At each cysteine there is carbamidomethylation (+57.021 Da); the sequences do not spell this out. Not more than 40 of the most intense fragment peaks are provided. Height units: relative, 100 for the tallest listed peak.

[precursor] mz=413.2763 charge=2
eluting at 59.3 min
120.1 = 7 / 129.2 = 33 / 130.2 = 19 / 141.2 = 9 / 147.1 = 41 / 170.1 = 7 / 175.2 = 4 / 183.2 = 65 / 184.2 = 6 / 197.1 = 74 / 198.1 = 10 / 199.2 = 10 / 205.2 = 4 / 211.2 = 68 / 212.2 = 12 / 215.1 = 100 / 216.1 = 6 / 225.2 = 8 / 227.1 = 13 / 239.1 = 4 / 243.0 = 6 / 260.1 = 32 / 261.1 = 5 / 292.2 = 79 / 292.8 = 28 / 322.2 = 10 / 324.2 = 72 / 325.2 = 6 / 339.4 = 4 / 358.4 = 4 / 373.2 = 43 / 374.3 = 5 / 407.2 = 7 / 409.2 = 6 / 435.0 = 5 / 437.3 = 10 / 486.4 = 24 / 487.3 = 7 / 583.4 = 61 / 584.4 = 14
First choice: ELPIIIK (confidence 98%)
Mods: none
Error: +1.1 ppm
Backbone bonds with an ion: 5 of 6
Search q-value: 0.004
Source protein: Translation initiation factor IF-2 (infB, A0A2N9AQR3)
Residues the ladder does not order: E1-L2
Peak labels: a2 (215.1), y5^2 (292.2), y5 (583.4), y3 (373.2), y1 (147.1), y2 (260.1), y4 (486.4), y5 isotope (584.4), b3-H2O (322.2), b2-H2O (225.2), y4 isotope (487.3), y3 isotope (374.3)

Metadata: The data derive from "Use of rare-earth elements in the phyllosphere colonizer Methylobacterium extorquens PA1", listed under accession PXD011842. The biological material was derived from Methylorubrum extorquens PA1. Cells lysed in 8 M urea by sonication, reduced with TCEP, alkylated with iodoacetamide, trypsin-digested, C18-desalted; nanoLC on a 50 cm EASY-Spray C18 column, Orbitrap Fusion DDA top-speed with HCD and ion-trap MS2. Recorded for this sample: strain: PA1; material: bacterial cells. Digestion protease: trypsin. The instrument was Orbitrap Fusion, and the fragmentation method was HCD. Fragment tolerance: 0.5 m/z.